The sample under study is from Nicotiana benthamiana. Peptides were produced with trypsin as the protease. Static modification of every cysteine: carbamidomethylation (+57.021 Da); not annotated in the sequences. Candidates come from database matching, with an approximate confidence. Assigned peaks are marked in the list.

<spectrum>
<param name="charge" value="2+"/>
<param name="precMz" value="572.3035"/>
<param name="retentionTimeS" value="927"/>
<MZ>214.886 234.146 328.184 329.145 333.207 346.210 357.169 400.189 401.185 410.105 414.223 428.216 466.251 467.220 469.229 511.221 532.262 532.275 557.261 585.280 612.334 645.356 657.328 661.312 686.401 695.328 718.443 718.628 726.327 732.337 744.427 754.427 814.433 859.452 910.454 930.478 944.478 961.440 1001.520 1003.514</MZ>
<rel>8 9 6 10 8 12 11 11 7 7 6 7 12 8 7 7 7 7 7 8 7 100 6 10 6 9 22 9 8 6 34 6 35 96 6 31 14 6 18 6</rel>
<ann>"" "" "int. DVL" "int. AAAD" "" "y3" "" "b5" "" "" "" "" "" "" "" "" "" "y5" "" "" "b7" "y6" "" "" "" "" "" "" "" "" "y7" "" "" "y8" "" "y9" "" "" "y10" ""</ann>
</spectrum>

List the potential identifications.
AAAADVLDAAQK - very strong

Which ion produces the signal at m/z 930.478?
The identity of the m/z 930.478 peak is y9: the last 9 residues (ADVLDAAQK), charge 1+.

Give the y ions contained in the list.
y3, y5, y6, y7, y8, y9 and y10.

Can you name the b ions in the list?
b5 and b7.